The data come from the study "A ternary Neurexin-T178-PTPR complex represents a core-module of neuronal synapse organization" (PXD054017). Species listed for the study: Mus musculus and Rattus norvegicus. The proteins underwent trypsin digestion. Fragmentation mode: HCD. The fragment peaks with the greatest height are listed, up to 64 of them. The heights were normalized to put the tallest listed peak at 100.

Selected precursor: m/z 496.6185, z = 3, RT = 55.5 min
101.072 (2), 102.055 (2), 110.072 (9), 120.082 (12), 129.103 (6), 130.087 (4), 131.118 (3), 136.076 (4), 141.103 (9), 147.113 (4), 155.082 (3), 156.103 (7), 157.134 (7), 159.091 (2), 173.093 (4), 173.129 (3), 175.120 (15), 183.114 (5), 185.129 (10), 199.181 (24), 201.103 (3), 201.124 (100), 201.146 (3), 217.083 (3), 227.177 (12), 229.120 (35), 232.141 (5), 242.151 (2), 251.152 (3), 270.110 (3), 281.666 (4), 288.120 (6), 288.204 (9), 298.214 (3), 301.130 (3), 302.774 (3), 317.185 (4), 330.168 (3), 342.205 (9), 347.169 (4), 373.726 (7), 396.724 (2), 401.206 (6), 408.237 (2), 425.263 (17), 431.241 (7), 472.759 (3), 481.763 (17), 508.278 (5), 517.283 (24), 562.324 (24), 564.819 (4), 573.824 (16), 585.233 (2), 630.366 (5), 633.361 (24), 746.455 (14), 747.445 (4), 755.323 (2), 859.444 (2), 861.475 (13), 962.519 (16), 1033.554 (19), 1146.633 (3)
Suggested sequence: DIILATDLAHHLR
Confidence: firm
Not ruled out: -
PTMs: none
Calculated mass: 1486.8256 Da
Precursor mass error: +5.4 ppm
Neutral mass: 1486.834 Da
Fragment ions:
- imm. H, 110.072
- int(AT-H2O), 155.082
- int(LA-CO), 157.134
- int(AT), 173.093
- y1, 175.120
- int(LA), 185.129
- int(II-CO), 199.181
- a2, 201.124
- int(TD), 217.083
- int(II), 227.177
- b2, 229.120
- int(HL), 251.152
- int(ATD-H2O), 270.110
- y4(2+), 281.666
- int(ATD), 288.120
- y2, 288.204
- int(ILA), 298.214
- y5(2+), 317.185
- int(TDL), 330.168
- b3, 342.205
- y6(2+), 373.726
- int(LATD), 401.206
- y3-NH3, 408.237
- y3, 425.263
- y7(2+), 431.241
- y8-H2O(2+), 472.759
- y8(2+), 481.763
- y9-H2O(2+), 508.278
- y9(2+), 517.283
- y4, 562.324
- y10-H2O(2+), 564.819
- y10(2+), 573.824
- y11(2+), 630.366
- y5, 633.361
- y6, 746.455
- y7, 861.475
- y8, 962.519
- y9, 1033.554
- y10, 1146.633